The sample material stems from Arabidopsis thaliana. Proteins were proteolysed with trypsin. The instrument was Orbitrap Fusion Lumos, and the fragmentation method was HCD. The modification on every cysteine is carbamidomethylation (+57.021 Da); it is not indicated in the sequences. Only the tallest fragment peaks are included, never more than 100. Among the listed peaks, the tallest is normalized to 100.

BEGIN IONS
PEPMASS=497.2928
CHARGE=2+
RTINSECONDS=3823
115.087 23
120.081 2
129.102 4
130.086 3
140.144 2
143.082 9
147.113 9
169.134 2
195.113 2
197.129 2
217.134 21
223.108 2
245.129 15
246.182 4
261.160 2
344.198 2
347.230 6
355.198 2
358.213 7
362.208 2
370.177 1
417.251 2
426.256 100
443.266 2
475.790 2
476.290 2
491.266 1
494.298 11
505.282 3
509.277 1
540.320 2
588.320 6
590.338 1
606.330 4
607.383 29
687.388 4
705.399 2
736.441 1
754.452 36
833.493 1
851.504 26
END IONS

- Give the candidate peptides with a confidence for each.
  1) (+43.01)-VPFLFTVK, high, 85%

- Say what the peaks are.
  115.09 = a_1, 120.08 = immonium F, 129.10 = y_1-H2O, 130.09 = y_1-NH3, 143.08 = b_1, 147.11 = y_1, 217.13 = internal PF-CO, 245.13 = internal PF, 246.18 = y_2, 261.16 = internal FL, 344.20 = internal LFT-H2O, 347.23 = y_3, 358.21 = internal PFL, 362.21 = internal LFT, 417.25 = y_7-H2O 2+, 426.26 = y_7 2+, 476.29 = y_4-H2O, 494.30 = y_4, 505.28 = internal PFLF, 509.28 = internal FLFT, 606.33 = internal PFLFT, 607.38 = y_5, 705.40 = internal PFLFTV, 736.44 = y_6-H2O, 754.45 = y_6, 833.49 = y_7-H2O, 851.50 = y_7

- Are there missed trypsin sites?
  Count: 0.